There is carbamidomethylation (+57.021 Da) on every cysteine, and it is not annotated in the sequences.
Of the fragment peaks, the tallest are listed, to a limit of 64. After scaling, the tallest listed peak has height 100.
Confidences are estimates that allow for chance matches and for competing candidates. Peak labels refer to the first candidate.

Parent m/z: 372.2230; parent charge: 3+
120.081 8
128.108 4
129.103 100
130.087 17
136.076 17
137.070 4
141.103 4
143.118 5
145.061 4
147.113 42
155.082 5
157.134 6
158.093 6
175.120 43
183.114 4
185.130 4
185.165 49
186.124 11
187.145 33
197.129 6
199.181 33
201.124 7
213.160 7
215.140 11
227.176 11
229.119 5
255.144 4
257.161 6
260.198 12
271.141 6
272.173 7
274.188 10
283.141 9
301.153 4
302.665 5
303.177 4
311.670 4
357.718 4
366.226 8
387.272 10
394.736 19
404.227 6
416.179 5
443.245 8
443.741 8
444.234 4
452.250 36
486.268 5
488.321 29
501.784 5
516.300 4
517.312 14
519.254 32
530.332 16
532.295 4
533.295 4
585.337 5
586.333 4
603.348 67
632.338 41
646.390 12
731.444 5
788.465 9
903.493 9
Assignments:
- y5, 603.348
- a2, 185.165
- y1, 175.120
- y4, 488.321
- y7++, 394.736
- y3, 387.272
- y2, 274.188
- y7, 788.465
- y8-NH3++, 443.245
- y6++, 366.226
- b2, 213.160
- y2-NH3, 257.161
- y1-NH3, 158.093
- int VNG, 271.141
- y5-H2O, 585.337
- y6, 731.444
- int GKN[+0.9840], 301.153
Putative peptide: LVNGKN[+0.9840]TIVR [99%]
PTMs: deamidation on N6
Precursor error: -3.1 ppm
Explained intensity: 32%
Bonds covered: 8 of 9
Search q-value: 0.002
Observed mass: 1113.647 Da

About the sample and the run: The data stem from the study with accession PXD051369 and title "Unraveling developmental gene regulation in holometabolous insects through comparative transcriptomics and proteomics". Material from Bombyx mori was analysed. Experimental condition: material: whole animal; time: pupa, day 3 post-pupation; stage: pupa. Digested with trypsin. Acquired on Orbitrap Exploris 480 with HCD.